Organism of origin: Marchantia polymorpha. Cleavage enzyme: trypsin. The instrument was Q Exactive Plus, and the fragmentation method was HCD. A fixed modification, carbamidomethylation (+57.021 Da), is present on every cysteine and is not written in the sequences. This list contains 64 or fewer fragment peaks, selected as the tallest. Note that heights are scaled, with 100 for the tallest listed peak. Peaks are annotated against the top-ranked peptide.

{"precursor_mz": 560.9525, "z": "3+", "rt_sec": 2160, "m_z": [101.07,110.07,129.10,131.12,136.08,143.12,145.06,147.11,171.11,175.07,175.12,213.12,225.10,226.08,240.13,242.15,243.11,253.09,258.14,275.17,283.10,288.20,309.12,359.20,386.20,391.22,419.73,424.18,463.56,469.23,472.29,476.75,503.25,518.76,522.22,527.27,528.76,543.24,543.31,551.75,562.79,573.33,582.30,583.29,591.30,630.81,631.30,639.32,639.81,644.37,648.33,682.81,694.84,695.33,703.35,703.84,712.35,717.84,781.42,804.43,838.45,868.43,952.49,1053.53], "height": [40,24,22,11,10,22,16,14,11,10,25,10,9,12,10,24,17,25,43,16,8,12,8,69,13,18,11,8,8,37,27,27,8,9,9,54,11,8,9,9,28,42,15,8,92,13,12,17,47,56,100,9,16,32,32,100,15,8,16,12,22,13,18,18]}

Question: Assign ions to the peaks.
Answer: y1+ 175.12; y3+ 359.20; y4+ 472.29; y5+ 573.33; y6+ 644.37; y7+ 781.42; y7++ 391.22; y8+ 838.45; y8++ 419.73; y9+ 952.49; y9++ 476.75; y10+ 1053.53; y10++ 527.27; y11++ 562.79; y12++ 591.30; y13++ 648.33; y14++ 712.35; b2+ 145.06; b3+ 258.14; b4+ 386.20; y10-NH3++ 518.76; y12-H2O++ 582.30; y13-H2O++ 639.32; y13-NH3++ 639.81; y14-H2O++ 703.35; y14-NH3++ 703.84; b3-H2O+ 240.13; internal GL-CO 143.12; internal GL 171.11; internal LQ 242.15; internal QN 243.11; imm. Q 101.07; imm. H 110.07

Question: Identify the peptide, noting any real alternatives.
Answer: SGLQNGATNGHATLPSR, confident

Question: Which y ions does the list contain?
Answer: y1, y3, y4, y5, y6, y7, y8, y9, y10, y11, y12, y13 and y14.